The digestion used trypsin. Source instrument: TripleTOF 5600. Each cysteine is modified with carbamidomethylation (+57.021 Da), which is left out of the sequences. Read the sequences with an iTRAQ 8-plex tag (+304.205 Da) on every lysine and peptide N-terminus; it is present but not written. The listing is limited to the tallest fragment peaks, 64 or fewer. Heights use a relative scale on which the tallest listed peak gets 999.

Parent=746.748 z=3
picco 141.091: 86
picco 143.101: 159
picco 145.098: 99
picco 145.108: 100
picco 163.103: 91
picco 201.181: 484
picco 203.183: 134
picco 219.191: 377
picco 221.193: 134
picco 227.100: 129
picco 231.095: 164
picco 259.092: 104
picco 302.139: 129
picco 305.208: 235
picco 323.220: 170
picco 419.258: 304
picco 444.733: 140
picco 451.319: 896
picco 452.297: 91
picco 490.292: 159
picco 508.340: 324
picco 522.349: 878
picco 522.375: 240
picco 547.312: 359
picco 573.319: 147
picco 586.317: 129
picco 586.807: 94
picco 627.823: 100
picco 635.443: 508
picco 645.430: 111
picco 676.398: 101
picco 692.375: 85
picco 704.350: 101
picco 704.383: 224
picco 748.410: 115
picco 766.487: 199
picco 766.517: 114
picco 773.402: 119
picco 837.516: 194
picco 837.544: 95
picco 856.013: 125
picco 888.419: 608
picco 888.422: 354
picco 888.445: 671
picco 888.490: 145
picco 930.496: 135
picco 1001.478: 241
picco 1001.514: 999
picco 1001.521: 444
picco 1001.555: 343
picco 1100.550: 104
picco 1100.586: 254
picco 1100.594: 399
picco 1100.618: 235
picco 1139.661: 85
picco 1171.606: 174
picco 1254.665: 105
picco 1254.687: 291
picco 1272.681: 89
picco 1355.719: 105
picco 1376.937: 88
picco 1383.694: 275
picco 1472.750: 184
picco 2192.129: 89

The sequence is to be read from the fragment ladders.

The 3+ precursor at m/z 746.748 corresponds to a neutral mass of 2237.222 Da.

y series, read from the C-terminus, starting from water plus a proton (19.018):
y1 451.319: +432.301 = K(+304.21)
y2 522.349: +71.030 = A
y3 635.443: +113.094 = L/I
y4 766.487: +131.044 = M
y5 837.516: +71.029 = A
Difference between MH+ and the last y ion: 1400.71 = residues not identified by this step

b series, reading in from the N-terminus, initial value a proton (1.007):
b1 419.258: +418.251 = N with the terminal +304.21
b2 490.292: +71.034 = A
b3 547.312: +57.020 = G
b5 773.402: +226.090 = perhaps E + P (order unknown)
b6 888.445: +115.043 = D
b7 1001.521: +113.076 = L/I
b8 1100.586: +99.065 = V
b9 1171.606: +71.020 = A
b(n) 1472.750: +301.144 = residues not identified by this step

The complement of y 837.516 lies 230.11 from b 1171.606: perhaps M + V (order unknown)

Combined: NAG<226.090>DLVA<230.11>AMLAK. These steps give only the mass of each gap. Any L could be I.

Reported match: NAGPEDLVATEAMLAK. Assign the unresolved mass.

PE accounts for the 226.090 gap (calc. 226.095).
TE accounts for the 230.11 gap (calc. 230.090).
The whole peptide comes to 2237.219 Da, against 2237.222 measured.

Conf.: 99%
Peak labels: 451.319: y1 | 522.349: y2 | 635.443: y3 | 766.487: y4 | 837.516: y5 | 419.258: b1 | 490.292: b2 | 547.312: b3 | 773.402: b5 | 888.445: b6 | 1001.521: b7 | 1100.586: b8 | 1171.606: b9 | 1272.681: b10 | 1472.750: b12 | 1254.665: b10-H2O | 1383.694: b11-H2O